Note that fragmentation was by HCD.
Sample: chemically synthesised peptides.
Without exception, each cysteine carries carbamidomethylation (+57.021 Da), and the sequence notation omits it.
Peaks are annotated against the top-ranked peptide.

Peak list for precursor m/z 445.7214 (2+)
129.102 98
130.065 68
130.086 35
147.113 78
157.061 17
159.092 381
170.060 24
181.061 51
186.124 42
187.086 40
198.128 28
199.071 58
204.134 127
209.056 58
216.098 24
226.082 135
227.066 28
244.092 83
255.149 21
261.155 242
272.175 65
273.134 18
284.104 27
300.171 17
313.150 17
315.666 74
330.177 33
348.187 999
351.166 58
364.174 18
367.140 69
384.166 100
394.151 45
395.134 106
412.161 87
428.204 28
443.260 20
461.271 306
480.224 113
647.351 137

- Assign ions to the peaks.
  y1+ +K 147.113; y2+ +G 204.134; y3+ +G 261.155; y4+ +S 348.187; y5+ +I 461.271; y6+ +W 647.351; b2+ +EN 244.092; y1-H2O+ 129.102; y1-NH3+ 130.086; y2-H2O+ 186.124; y4-H2O+ 330.177; y5-H2O+ 443.260; y6-NH3++ 315.666; b2-H2O+ 226.082; b2-NH3+ 227.066; b3-H2O+ 412.161; a2+ 216.098; internal-WI-CO 272.175; internal-WI 300.171; W immonium 159.092

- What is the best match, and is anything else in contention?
  ENWISGGK (0.99)

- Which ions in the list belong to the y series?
  y1, y2, y3, y4, y5 and y6.

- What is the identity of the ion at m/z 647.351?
  That's y6+ at m/z 647.351, in other words the last 6 residues (WISGGK), charge 1+.